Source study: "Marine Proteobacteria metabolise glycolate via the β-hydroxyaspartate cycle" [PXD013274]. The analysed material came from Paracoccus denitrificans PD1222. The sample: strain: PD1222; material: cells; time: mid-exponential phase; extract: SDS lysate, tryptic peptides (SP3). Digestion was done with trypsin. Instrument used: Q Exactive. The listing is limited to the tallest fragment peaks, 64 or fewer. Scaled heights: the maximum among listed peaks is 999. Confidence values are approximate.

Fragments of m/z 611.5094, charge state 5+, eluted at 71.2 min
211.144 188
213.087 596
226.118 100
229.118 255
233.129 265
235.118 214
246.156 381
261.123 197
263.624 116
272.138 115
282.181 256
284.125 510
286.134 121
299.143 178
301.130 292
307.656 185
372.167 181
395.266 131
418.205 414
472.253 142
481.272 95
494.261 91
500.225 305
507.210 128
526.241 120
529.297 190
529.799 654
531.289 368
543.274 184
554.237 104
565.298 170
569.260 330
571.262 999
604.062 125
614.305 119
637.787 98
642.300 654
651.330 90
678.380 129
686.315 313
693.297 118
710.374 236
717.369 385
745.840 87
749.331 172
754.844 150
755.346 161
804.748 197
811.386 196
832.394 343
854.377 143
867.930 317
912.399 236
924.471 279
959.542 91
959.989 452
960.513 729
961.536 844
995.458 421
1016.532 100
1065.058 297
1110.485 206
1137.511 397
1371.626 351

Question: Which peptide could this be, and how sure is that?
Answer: YHAQAAPDAPIAIILHPHPQYGGTMNNR, very strong, 99%

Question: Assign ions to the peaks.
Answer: {"b5": 571.262, "b6": 642.300, "int(PD)": 213.087, "int(APD)": 284.125, "y17++": 959.989, "y10": 1137.511, "y12": 1371.626, "y10++": 569.260, "y15++": 867.930, "y12++": 686.315, "b4": 500.225, "y19++": 1065.058, "b2": 301.130, "y16++": 924.471, "int(API)": 282.181, "y19+++": 710.374, "y8": 912.399, "int(HP)": 235.118, "y22+++": 804.748, "y14++": 811.386, "int(PI)": 211.144, "b3": 372.167, "y7": 749.331, "int(PDAPIA)": 565.298, "y13++ iso1": 755.346, "y13++": 754.844, "b8": 854.377, "int(PIAI)": 395.266, "b5++": 286.134, "int(HPQY)": 526.241, "a6": 614.305, "y2-NH3": 272.138, "b5-NH3": 554.237, "y18++": 1016.532, "int(PQ)": 226.118, "y11++": 637.787, "int(PDAPI)": 494.261, "b13-H2O++": 651.330, "y13-H2O++": 745.840}

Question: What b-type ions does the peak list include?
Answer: b2, b3, b4, b5, b6 and b8.

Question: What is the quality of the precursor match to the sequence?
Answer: Theory gives m/z 611.5091; the error is then +0.5 ppm.

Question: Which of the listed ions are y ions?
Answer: y7, y8, y10, y11, y12, y13, y14, y15, y16, y17, y18, y19 and y22.